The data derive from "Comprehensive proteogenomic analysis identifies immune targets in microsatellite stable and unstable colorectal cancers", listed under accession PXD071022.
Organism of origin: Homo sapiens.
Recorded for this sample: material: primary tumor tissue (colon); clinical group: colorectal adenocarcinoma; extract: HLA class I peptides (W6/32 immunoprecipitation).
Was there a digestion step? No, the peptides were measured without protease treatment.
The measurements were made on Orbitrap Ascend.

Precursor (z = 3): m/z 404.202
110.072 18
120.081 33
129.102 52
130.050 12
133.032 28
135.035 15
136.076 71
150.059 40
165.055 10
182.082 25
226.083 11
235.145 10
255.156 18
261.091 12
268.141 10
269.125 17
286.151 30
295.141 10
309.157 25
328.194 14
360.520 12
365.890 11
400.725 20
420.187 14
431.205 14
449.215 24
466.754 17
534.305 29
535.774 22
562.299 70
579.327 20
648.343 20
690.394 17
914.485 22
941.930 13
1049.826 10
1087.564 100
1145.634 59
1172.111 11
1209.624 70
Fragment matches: 150.06 y1 +M; 286.15 b2 +ER; 449.22 b3 +Y; 562.30 b4 +L; 690.39 b5 +K; 466.75 b7++ +QN; 261.09 y2-H2O; 268.14 b2-H2O; 269.13 b2-NH3; 431.21 b3-H2O; 400.73 b6-H2O++; 914.49 b7-H2O; 534.31 a4; 136.08 Imm-Y
Ranking: {"ERYLKQNEM": "firm, 99%"}
Chemical formula: C51H83N15O17S
Share of listed intensity explained: 38%
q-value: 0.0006
Protein's organism: Homo sapiens
Order not shown by the fragments: E1-R2, Q6-N7